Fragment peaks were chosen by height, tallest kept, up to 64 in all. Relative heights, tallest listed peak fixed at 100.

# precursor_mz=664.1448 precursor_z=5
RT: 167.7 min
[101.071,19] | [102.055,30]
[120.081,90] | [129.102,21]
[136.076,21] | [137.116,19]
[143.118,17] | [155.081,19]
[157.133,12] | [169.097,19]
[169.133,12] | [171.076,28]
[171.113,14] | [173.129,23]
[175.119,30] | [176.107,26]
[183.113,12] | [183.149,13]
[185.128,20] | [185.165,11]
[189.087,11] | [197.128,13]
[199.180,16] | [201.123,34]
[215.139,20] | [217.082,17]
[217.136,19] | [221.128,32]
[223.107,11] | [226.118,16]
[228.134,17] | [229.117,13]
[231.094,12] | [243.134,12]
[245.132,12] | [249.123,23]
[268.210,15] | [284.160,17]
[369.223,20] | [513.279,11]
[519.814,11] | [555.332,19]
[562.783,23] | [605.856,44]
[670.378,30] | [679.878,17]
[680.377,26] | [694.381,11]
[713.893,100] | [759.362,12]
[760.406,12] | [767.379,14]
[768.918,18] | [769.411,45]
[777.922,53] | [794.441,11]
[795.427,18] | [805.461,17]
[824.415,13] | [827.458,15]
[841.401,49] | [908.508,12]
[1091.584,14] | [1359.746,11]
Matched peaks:
  175.12 y1 +R
  369.22 y3 +PP
  519.81 y8²⁺
  555.33 y9²⁺ +A
  605.86 y10²⁺ +T
  670.38 y11²⁺ +E
  713.89 y12²⁺ +S
  777.92 y13²⁺ +Q
  827.46 y14²⁺ +V
  249.12 b2 +FT
  694.38 y5-NH3
  794.44 y6-H2O
  795.43 y6-NH3
  908.51 y7-NH3
  768.92 y13-H2O²⁺
  769.41 y13-NH3²⁺
  759.36 b14-NH3²⁺
  221.13 a2
  157.13 AL-CO internal
  185.13 AL internal
  189.09 TD-CO internal
  197.13 LT-H2O internal
  201.12 DL-CO internal
  215.14 LT internal
  217.08 TD internal
  228.13 VQ internal
  229.12 DL internal
  101.07 Q immonium
  102.06 E immonium
  120.08 F immonium
Putative peptide: FTTDLDSPRDLTATEVQSETALLTWRPPR
ID confidence: very likely, 90%
Modified residues: none
Calculated mass: 3315.6735 Da
Mass error: +4.2 ppm
Intensity explained: 58%
Organism: Homo sapiens
Observed mass: 3315.688 Da
Residues whose order the peaks leave open: F1-T2, T3-E15, L22-R26

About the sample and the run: Sample from Homo sapiens. Experimental condition: material: breast tumour tissue (FFPE) spiked with super-SILAC mix. For digestion, trypsin was used. Ions fragmented via HCD.